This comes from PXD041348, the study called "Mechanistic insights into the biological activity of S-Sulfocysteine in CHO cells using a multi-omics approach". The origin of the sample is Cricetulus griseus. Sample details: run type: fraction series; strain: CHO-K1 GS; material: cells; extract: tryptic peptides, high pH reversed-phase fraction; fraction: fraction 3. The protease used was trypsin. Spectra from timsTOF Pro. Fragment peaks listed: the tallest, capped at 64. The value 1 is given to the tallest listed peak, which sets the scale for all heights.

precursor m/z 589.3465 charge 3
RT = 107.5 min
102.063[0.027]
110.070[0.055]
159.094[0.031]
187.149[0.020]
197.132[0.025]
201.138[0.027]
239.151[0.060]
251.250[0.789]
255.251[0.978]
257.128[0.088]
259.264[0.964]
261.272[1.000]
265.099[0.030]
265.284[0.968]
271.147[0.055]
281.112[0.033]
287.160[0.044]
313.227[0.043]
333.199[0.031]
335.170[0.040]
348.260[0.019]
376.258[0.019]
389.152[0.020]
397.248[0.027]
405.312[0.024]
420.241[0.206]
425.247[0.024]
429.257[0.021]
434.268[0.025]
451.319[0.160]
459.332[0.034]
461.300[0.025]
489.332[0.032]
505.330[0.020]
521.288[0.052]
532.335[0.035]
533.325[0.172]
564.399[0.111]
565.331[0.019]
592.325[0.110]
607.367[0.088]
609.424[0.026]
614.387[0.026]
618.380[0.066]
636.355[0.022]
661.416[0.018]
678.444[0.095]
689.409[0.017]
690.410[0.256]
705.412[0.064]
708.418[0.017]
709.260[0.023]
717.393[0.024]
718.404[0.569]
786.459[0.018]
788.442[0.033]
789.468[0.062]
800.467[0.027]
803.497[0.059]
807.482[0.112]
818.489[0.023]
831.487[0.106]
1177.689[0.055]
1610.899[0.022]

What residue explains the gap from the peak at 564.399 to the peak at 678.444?
Peak-to-peak difference 114.045; matches asparagine (N), residue mass 114.043.

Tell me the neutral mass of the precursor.
The expression (m/z − 1.00728) × 3 evaluates to 1765.018 Da.

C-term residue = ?
Lysine, i.e. K.

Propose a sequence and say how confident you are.
[TMTpro]-DLGQLQENLK[TMTpro]
Confidence: confident, 99%

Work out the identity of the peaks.
420.241 (b1) | 451.319 (y1) | 505.330 (a2) | 533.325 (b2) | 564.399 (y2) | 661.416 (y3-NH3) | 678.444 (y3) | 690.410 (a4) | 718.404 (b4) | 789.468 (y4-H2O) | 803.497 (a5) | 807.482 (y4) | 831.487 (b5)

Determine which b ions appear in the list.
b1, b2, b4 and b5.